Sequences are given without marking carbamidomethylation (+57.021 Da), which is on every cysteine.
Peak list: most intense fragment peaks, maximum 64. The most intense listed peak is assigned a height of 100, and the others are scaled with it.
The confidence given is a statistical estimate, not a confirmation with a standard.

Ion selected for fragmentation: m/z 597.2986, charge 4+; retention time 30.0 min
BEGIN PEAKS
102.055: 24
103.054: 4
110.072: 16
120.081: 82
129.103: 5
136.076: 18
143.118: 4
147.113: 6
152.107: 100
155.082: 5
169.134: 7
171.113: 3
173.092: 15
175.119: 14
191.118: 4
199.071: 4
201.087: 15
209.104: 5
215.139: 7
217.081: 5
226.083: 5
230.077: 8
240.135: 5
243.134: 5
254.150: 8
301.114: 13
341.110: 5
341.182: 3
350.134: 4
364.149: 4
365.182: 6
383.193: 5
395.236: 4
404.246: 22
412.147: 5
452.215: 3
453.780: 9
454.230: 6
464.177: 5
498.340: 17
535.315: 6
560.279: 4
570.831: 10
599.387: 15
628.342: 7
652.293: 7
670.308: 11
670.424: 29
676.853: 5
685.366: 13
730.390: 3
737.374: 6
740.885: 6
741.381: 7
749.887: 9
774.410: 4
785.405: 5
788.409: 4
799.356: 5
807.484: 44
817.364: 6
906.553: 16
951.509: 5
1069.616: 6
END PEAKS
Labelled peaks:
175.119 → y1 +R
498.340 → y4 +PLI
599.387 → y5 +T
670.424 → y6 +A
807.484 → y7 +H
404.246 → y7(2+)
906.553 → y8 +V
453.780 → y8(2+)
1069.616 → y9 +Y
535.315 → y9(2+)
570.831 → y10(2+) +A
628.342 → y11(2+) +D
685.366 → y12(2+) +N
749.887 → y13(2+) +E
785.405 → y14(2+) +A
201.087 → b2 +AE
454.230 → b4 +GK(cr)
670.308 → b6 +SE
395.236 → y7-H2O(2+)
676.853 → y12-NH3(2+)
740.885 → y13-H2O(2+)
652.293 → b6-H2O
799.356 → b7-H2O
173.092 → a2
199.071 → internal-SE-H2O
209.104 → internal-HA
217.081 → internal-SE
230.077 → internal-ND
254.150 → internal-GK(cr)
301.114 → internal-NDA
341.182 → internal-GK(cr)S
350.134 → internal-DAY
364.149 → internal-SEF
365.182 → internal-EGK(cr)-H2O
383.193 → internal-EGK(cr)
464.177 → internal-NDAY
102.055 → immonium E
110.072 → immonium H
120.081 → immonium F
136.076 → immonium Y
741.381 → y13-H2O(2+)+i
Likeliest peptide: AEGK(cr)SEFAENDAYVHATPLIR
Confidence: 99%
Calculated monoisotopic mass: 2385.1601 Da; Intensity explained: 71%; Bond coverage: 15 of 20; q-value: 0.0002; From protein: Dihydrolipoyllysine-residue acetyltransferase component of pyruvate dehydrogenase complex (aceF, P06959); Location: 314-334; Measured neutral mass: 2385.165 Da

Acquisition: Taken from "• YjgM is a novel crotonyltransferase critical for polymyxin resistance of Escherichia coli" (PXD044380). Material from Escherichia coli was analysed. Sample details: material: whole-cell protein; genotype: wild type; extract: crotonyl-lysine peptide enrichment. The digest was prepared with trypsin. Acquisition: HCD on Q Exactive.